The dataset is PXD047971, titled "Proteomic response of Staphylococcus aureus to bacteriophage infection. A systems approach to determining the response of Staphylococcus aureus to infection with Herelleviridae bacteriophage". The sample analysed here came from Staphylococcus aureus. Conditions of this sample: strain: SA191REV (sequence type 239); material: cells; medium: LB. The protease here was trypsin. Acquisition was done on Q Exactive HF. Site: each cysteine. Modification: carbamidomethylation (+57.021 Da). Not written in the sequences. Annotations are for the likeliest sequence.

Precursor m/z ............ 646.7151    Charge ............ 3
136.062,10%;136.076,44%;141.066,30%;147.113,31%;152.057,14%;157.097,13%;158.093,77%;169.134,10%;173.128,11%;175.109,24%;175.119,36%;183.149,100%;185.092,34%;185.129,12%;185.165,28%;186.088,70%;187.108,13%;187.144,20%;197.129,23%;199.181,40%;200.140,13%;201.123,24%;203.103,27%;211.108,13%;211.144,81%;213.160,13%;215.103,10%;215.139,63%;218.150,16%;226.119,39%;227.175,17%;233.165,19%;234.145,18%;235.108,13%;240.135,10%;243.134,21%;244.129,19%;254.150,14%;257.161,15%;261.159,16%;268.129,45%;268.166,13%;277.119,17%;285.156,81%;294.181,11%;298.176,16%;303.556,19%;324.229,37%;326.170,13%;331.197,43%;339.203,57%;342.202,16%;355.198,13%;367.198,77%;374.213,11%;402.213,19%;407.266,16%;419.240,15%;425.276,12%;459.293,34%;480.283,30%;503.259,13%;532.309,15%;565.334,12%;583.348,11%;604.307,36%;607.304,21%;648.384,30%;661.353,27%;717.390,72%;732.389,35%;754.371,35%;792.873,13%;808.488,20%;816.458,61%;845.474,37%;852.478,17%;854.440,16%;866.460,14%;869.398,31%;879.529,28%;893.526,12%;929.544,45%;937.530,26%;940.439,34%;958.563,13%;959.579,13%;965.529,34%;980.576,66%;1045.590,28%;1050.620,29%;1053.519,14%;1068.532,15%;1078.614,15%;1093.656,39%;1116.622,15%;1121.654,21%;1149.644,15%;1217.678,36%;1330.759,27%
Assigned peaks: {"y1 +K": 147.113, "y2 +S": 234.145, "y3 +P": 331.197, "y4 +K": 459.293, "y6 +SD": 661.353, "y7 +A": 732.389, "y8 +L": 845.474, "y9 +L": 958.563, "y10 +S": 1045.590, "y11 +A": 1116.622, "y12 +T": 1217.678, "y13 +L": 1330.759, "b2 +NA": 186.088, "b3 +V": 285.156, "b10": 980.576, "b11 +L": 1093.656, "y3-H2O++": 157.097, "b3-NH3": 268.129, "a2": 158.093, "a3": 257.161, "internal LPI": 324.229, "internal PILT": 425.276, "internal PILTAS": 583.348}
Potential peptides:
- NAVLPILTASLLASDKPSK | confident, 99%
Molecular formula: C87H152N22O27; Calculated monoisotopic mass: 1937.1197 Da; From protein: UDP-N-acetylglucosamine 1-carboxyvinyltransferase 1 (murA1, Q931H5); Neutral mass: 1937.123 Da; Order not shown by the fragments: N1-A2, L4-I6, S14-D15